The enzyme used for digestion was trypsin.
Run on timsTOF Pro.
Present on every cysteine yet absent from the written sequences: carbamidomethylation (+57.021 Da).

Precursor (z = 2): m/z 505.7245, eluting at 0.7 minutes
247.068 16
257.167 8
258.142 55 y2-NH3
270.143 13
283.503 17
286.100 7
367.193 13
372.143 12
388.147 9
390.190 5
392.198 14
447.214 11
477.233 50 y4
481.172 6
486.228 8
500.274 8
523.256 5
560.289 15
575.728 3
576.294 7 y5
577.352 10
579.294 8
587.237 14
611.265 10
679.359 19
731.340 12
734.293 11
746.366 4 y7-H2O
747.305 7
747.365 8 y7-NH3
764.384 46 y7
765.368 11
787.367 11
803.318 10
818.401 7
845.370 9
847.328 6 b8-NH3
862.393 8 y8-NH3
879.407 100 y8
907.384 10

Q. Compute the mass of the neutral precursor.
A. A neutral mass of 1009.434 Da follows from (m/z − 1.00728) × 2.

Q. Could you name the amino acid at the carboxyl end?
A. Lysine [K].

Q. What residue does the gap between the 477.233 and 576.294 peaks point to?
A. A gap of 99.061 fits valine (V), residue mass 99.068.

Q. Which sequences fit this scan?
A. MDSTVSDQK - 99%

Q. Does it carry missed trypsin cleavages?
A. No missed cleavages.

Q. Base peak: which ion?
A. m/z 879.407 is due to y8, that is, the last 8 residues (DSTVSDQK), charge 1+.